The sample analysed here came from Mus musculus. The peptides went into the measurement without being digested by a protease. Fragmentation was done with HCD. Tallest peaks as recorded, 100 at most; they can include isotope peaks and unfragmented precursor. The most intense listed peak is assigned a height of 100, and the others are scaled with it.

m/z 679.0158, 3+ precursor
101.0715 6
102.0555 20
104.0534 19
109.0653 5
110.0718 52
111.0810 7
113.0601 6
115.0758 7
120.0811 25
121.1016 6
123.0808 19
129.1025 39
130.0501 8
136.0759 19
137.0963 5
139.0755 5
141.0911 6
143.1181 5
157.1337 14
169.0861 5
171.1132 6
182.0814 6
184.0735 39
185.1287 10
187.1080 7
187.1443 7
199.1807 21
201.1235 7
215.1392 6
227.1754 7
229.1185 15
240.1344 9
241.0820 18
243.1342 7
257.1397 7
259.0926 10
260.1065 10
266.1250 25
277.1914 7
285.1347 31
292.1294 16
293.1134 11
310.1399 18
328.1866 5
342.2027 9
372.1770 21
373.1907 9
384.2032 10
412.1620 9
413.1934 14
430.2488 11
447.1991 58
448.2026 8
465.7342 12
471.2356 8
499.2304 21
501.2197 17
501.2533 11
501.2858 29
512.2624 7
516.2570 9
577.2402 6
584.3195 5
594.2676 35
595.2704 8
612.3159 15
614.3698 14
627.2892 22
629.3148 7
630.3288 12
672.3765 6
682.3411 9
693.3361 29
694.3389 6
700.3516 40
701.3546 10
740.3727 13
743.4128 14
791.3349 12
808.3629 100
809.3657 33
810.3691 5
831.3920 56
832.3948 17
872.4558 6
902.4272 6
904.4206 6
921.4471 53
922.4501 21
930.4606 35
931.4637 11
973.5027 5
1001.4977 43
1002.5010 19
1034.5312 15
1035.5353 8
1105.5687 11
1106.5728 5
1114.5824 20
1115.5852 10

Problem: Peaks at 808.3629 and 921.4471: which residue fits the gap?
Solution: The separation is 113.0842, consistent with leucine or isoleucine (L/I) at residue mass 113.0841.

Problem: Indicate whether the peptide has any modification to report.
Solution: Yes, record acetylation on the N-terminus.

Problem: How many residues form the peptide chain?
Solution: Number of residues: 17.

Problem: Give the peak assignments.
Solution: {"182.0814": "y1 +Y", "310.1399": "y2 +Q", "447.1991": "y3 +H", "594.2676": "y4 +F", "693.3361": "y5 +V", "808.3629": "y6 +D", "921.4471": "y7 +I", "1034.5312": "y8 +L", "1105.5687": "y9 +A", "130.0501": "b1 +(+42.01)-S", "259.0926": "b2 +E", "372.1770": "b3 +L", "501.2197": "b4 +E", "629.3148": "b5 +K", "700.3516": "b6 +A", "831.3920": "b7 +M", "930.4606": "b8 +V", "465.7342": "b8(2+)", "1001.4977": "b9 +A", "501.2533": "b9(2+)", "1114.5824": "b10 +L", "292.1294": "y2-H2O", "293.1134": "y2-NH3", "577.2402": "y4-NH3", "791.3349": "y6-NH3", "904.4206": "y7-NH3", "241.0820": "b2-H2O", "682.3411": "b6-H2O", "102.0555": "a1", "973.5027": "a9", "143.1181": "internal-VA-CO", "157.1337": "internal-AL-CO", "171.1132": "internal-VA", "185.1287": "internal-AL", "199.1807": "internal-LI-CO", "201.1235": "internal-ID-CO", "215.1392": "internal-EL-CO", "227.1754": "internal-LI", "229.1185": "internal-ID", "243.1342": "internal-EL", "257.1397": "internal-FH-CO", "266.1250": "internal-HQ", "285.1347": "internal-FH", "328.1866": "internal-IDV", "342.2027": "internal-LID", "373.1907": "internal-AMVA", "384.2032": "internal-VFH", "413.1934": "internal-FHQ", "430.2488": "internal-KAMV", "499.2304": "internal-DVFH", "512.2624": "internal-VFHQ", "101.0715": "Imm-Q", "104.0534": "Imm-M", "110.0718": "Imm-H", "120.0811": "Imm-F", "136.0759": "Imm-Y", "448.2026": "y3 iso1", "595.2704": "y4 iso1", "694.3389": "y5 iso1", "701.3546": "b6 iso1", "809.3657": "y6 iso1", "810.3691": "y6 iso2", "832.3948": "b7 iso1", "922.4501": "y7 iso1", "931.4637": "b8 iso1", "1002.5010": "b9 iso1", "1035.5353": "y8 iso1", "1106.5728": "y9 iso1", "1115.5852": "b10 iso1"}

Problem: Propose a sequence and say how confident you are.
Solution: (+42.01)-SELEKAMVALIDVFHQY
Probability correct: 0.99

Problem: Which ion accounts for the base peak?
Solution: The ion y6 gives the peak at m/z 808.3629; it corresponds to the last 6 residues (DVFHQY), charge 1+.

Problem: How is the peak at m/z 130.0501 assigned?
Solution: Peak at m/z 130.0501, assigned b1: the first residue (S), charge 1+.